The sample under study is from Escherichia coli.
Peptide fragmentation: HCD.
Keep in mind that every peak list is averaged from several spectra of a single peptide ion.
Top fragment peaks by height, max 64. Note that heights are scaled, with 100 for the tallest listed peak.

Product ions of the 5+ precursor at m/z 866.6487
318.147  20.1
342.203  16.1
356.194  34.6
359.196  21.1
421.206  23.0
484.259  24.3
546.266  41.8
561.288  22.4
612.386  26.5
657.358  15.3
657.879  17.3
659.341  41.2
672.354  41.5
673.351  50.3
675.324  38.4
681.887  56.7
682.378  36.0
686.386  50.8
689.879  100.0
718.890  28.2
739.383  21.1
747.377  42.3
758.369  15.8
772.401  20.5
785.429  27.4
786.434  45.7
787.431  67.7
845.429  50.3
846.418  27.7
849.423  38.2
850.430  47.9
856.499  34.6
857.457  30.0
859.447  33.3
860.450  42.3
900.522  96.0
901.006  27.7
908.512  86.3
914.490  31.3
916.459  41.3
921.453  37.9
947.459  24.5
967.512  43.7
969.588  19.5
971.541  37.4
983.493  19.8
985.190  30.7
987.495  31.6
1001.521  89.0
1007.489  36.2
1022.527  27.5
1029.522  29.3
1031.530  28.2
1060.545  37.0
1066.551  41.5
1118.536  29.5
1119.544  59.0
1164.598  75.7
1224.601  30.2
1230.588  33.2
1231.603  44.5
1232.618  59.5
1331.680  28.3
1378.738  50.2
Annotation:
* 657.879 = y(13)-CH4SO++
* 672.354 = y(6)
* 689.879 = y(13)++
* 772.401 = b(7)
* 785.429 = y(7)
* 908.512 = y(17)++
* 969.588 = y(9)
* 983.493 = b(10)-NH3
* 1230.588 = b(12)-H2O
* 1231.603 = b(12)-NH3
* 1232.618 = b(12)-NH3 iso1
* 1378.738 = y(13)
First choice: LTVEDLTGGNFTITN[+0.9840]GGVFGSLMSTPIINPPQSAILGM[+15.9949]HAIK (prob. 45%); alternatively LTVEDLTGGN[+0.9840]FTITNGGVFGSLMSTPIINPPQSAILGM[+15.9949]HAIK (prob. 15%)
The fragments leave the site open.